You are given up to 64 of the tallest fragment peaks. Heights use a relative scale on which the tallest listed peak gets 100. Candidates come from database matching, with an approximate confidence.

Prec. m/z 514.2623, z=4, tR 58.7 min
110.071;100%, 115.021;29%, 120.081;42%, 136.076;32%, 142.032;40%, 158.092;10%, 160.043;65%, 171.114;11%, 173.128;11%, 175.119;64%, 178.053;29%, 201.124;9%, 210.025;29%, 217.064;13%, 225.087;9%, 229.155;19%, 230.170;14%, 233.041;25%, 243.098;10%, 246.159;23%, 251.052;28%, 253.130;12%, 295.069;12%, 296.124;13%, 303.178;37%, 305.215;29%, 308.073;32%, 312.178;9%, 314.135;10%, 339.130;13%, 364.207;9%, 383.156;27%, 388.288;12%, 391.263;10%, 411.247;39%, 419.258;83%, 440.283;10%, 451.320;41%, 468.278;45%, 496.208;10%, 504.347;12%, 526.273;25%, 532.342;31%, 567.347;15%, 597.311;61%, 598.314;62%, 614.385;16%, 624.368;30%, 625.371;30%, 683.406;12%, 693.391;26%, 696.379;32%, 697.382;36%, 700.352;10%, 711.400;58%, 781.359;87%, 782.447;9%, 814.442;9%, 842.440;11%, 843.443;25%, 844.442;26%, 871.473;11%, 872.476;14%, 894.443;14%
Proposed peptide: [TMTpro]-NLPSFC[Carbamidomethyl]HLPHEDQR, high, 90%
Mods: a TMTpro tag on the N-terminus and carbamidomethylation on C6
Mass error: +3.7 ppm
Intensity explained: 30%
Cleavages seen: 6 of 13
From protein: Nuclear receptor subfamily 0 group B member 2 (Nr0b2, Q62227)
Residues: 75-88
Order not shown by the fragments: P3-H7, P9-D12
Matched peaks: 175.119 = y1+, 303.178 = y2+, 781.359 = y6+, 894.443 = y7+, 419.258 = b1+, 532.342 = b2+, 158.092 = y1-NH3+, 391.263 = a1+, 504.347 = a2+, 110.071 = immonium H, 120.081 = immonium F, 305.215 = tag ion
Probably mixed in: [TMTpro]-YVGSMVADVHR, charge 3, m/z 513.28; its peaks: 312.178 = y2+, 411.247 = y3+, 526.273 = y4+, 567.347 = b2+, 597.311 = y5+, 624.368 = b3+, 696.379 = y6+, 711.400 = b4+, 842.440 = b5+

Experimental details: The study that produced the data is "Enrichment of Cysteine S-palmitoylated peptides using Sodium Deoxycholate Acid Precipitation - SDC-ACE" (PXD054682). Species listed for the study: Acyrthosiphon pisum and Mus musculus. Protease for the digest: trypsin. MS/MS fragmentation: HCD.